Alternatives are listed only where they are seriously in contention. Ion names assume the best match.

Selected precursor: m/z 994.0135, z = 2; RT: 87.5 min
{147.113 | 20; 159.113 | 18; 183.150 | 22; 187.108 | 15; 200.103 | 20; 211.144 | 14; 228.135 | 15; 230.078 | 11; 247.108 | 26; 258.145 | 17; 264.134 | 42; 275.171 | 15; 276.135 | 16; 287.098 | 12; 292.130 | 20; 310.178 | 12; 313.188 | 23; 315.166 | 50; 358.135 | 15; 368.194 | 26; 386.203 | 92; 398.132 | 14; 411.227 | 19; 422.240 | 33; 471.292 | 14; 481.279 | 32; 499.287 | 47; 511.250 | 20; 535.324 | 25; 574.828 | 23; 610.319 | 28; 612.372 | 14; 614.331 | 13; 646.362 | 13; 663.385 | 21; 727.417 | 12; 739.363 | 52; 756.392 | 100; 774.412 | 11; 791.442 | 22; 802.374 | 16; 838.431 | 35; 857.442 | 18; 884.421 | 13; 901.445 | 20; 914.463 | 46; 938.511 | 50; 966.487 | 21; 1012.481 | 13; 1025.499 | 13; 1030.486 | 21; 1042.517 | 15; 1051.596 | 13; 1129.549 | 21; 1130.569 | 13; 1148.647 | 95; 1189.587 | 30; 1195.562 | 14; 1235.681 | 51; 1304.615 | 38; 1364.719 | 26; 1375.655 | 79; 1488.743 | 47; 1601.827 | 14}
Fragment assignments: 147.113 -> y1, 310.178 -> y2, 411.227 -> y3, 756.392 -> y6, 857.442 -> y7, 914.463 -> y8, 1042.517 -> y9, 1189.587 -> y10, 1304.615 -> y11, 1375.655 -> y12, 1488.743 -> y13, 1601.827 -> y14, 187.108 -> b2, 315.166 -> b3, 386.203 -> b4, 499.287 -> b5, 612.372 -> b6, 739.363 -> y6-NH3, 1025.499 -> y9-NH3, 368.194 -> b4-H2O, 481.279 -> b5-H2O, 159.113 -> a2, 471.292 -> a5, 200.103 -> internal-QA, 228.135 -> internal-VQ, 276.135 -> internal-FQ, 313.188 -> internal-QAL
Candidates:
- SVQALIADFQGTPTFTYK 99%
PTMs: none
Theoretical neutral mass: 1986.0098 Da
Matched intensity: 51%
Source protein: Syntaxin-binding protein 2 (Stxbp2, Q64324)
Protein positions: 83-100
Protein's organism: Mus musculus
Neutral mass: 1986.012 Da
Order not fixed by the main ion series: S1-V2, P13-F15
Likely also present: QYPPSTQVEVQNDGAESPIFQQLFQK (3+, m/z 993.49): 275.171 -> y2, 292.130 -> b2, 422.240 -> y3, 535.324 -> y4, 663.385 -> y5, 791.442 -> y6, 802.374 -> b7, 901.445 -> b8, 938.511 -> y7, 1030.486 -> b9, 1051.596 -> y8, 1129.549 -> b10, 1148.647 -> y9, 1235.681 -> y10, 1364.719 -> y11

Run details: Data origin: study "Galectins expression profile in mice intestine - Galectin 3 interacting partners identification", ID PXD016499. Sample from Mus musculus. Sample conditions: strain: C57BL/6; material: jejunum enterocytes. The digestion used trypsin. Fragmentation: HCD.